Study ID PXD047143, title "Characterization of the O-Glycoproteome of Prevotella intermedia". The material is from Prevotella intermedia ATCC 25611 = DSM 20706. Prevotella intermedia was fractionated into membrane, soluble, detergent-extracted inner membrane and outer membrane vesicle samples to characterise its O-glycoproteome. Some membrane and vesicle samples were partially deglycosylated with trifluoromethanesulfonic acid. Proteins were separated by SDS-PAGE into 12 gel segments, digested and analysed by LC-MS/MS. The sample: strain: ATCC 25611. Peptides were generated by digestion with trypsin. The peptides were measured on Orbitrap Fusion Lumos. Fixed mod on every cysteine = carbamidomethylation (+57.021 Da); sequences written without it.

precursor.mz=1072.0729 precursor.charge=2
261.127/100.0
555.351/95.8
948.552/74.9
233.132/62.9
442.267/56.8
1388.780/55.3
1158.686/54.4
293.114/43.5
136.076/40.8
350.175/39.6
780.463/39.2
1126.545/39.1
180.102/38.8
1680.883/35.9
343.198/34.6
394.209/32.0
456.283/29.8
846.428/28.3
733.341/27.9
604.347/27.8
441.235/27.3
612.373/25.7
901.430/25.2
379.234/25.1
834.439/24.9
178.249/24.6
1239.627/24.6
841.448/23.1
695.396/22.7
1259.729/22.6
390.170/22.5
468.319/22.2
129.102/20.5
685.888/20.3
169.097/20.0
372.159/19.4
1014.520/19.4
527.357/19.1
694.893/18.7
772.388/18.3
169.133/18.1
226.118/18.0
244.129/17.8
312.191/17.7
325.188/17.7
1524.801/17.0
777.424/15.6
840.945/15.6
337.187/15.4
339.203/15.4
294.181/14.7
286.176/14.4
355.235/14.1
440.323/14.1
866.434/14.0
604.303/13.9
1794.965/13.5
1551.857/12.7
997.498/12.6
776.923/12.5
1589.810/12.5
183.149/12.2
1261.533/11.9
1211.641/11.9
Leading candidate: DKVVIGPAPAPITEYELM[Oxidation]IA (99%)
Error: +1.4 ppm | Intensity explained: 57% | Cleavages seen: 13 of 19 | Residues whose order the peaks leave open: D1-K2, P7-A8, P9-A10, P11-I12, M18-A20
Assigned peaks: [(136.08, "imm. Y"), (226.12, "b2-H2O"), (244.13, "b2"), (286.18, "y3-CH4SO"), (294.18, "int(PIT-H2O)"), (312.19, "int(PIT)"), (325.19, "b3-H2O"), (337.19, "int(PAPA)"), (339.20, "int(IGPA)"), (343.20, "b3"), (350.18, "y3"), (372.16, "int(ELM[Oxidation]-H2O)"), (379.23, "int(PAPI)"), (390.17, "int(ELM[Oxidation])"), (440.32, "int(KVVI)"), (441.24, "int(PITE)"), (442.27, "b4"), (527.36, "a5"), (555.35, "b5"), (604.30, "int(PITEY)"), (612.37, "b6"), (685.89, "b14-H2O++"), (694.89, "b14++"), (695.40, "b14++ iso1"), (733.34, "int(PITEYE)"), (780.46, "b8"), (840.95, "b16++"), (841.45, "b16++ iso1"), (948.55, "b10"), (1158.69, "b12"), (1259.73, "b13"), (1388.78, "b14"), (1524.80, "y15-CH4SO"), (1551.86, "b15"), (1680.88, "b16")]